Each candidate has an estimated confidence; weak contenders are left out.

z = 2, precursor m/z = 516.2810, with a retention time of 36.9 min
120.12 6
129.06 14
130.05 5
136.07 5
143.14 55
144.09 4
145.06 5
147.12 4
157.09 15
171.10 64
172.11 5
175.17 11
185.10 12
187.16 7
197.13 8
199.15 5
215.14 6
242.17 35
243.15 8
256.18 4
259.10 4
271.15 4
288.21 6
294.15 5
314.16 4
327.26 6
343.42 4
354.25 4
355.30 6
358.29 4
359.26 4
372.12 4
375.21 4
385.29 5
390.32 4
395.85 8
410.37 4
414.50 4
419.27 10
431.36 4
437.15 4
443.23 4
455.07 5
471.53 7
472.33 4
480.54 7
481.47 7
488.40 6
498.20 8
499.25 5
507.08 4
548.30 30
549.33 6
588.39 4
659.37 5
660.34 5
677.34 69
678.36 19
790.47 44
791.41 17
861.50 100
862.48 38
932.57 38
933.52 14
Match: VAALEEMLR [99%]
Calculated mass: 1030.5481 Da
Protein: Acetolactate synthase small subunit (Ccel_3436, B8I1T9)
Residues: 132-140
Neutral mass: 1030.547 Da
Residues whose order the peaks leave open: none
Fragment matches: 861.50 (y7), 677.34 (y5), 171.10 (b2), 143.14 (a2), 790.47 (y6), 932.57 (y8), 862.48 (y7 isotope), 242.17 (b3), 548.30 (y4), 678.36 (y5 isotope), 791.41 (y6 isotope), 157.09 (y1-H2O), 933.52 (y8 isotope), 175.17 (y1), 419.27 (y3), 395.85 (y6++), 355.30 (b4), 549.33 (y4 isotope), 327.26 (a4), 288.21 (y2), 659.37 (y5-H2O), 271.15 (y2-NH3)

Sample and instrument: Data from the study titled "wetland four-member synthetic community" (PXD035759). Sample details: organism: Ruminiclostridium cellulolyticum + Desulfovibrio vulgaris + Methanospirillum hungatei + Methanosaeta concilii; strain: H10 + Hildenborough + JF-1 + GP6; material: cells (quad-culture cell pellet); medium: modified VM medium with 10 g/L cellulose. The digesting enzyme was trypsin. Acquisition details: instrument LTQ Orbitrap Elite, fragmentation HCD. Expect fragment mass errors of up to 0.5 m/z.